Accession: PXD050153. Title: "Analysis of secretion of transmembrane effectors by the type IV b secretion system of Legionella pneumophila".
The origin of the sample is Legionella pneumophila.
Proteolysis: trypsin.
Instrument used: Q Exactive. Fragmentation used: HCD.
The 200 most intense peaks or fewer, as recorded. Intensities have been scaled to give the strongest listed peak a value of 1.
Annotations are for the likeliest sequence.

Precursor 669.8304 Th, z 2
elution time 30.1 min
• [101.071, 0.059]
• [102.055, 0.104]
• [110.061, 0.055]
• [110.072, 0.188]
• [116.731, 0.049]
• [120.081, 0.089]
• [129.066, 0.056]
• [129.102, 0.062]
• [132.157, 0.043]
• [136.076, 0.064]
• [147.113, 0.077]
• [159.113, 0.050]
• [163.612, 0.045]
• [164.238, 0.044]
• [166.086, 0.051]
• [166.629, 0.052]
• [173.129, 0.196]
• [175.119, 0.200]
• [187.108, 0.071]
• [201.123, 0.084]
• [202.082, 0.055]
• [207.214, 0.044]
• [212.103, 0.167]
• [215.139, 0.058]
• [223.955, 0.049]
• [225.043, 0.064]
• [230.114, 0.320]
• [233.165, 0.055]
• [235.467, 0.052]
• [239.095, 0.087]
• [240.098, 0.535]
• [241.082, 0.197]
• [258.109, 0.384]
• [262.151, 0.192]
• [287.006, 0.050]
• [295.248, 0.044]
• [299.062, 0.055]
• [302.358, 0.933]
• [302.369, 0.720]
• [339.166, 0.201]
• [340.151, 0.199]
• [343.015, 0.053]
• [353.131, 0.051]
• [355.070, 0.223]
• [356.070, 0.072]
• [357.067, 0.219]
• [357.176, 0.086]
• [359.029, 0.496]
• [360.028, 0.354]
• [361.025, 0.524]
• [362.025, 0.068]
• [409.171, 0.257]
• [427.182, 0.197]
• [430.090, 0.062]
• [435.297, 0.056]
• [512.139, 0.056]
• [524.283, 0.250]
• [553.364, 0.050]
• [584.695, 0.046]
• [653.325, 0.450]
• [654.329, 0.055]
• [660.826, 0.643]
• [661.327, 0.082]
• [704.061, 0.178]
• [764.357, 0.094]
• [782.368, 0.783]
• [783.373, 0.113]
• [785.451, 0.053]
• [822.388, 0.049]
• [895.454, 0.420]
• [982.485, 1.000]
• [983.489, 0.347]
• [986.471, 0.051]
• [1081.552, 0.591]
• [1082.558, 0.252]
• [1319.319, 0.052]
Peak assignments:
* 175.119 = y1 +R
* 262.151 = y2 +S
* 524.283 = y4 +YV
* 653.325 = y5 +E
* 782.368 = y6 +E
* 895.454 = y7 +L
* 982.485 = y8 +S
* 1081.552 = y9 +V
* 258.109 = b2 +QE
* 357.176 = b3 +V
* 764.357 = y6-H2O
* 240.098 = b2-H2O
* 241.082 = b2-NH3
* 339.166 = b3-H2O
* 340.151 = b3-NH3
* 427.182 = b4-NH3
* 101.071 = a1
* 230.114 = a2
* 660.826 = precursor-H2O++
* 159.113 = int(VS-CO)
* 173.129 = int(SL-CO)
* 187.108 = int(VS)
* 201.123 = int(SL)
* 102.055 = E immonium
* 136.076 = Y immonium
* 654.329 = y5 isotope
* 661.327 = precursor-H2O++ isotope
* 783.373 = y6 isotope
* 983.489 = y8 isotope
* 1082.558 = y9 isotope
Sequence: QEVSLEEYVSR - 0.98
PTMs: none | Chemical formula: C57H91N15O22 | Explained intensity: 57% | Cleavages seen: 8 of 10 | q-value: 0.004 | Neutral mass: 1337.646 Da | Residues whose order the peaks leave open: Q1-E2, Y8-V9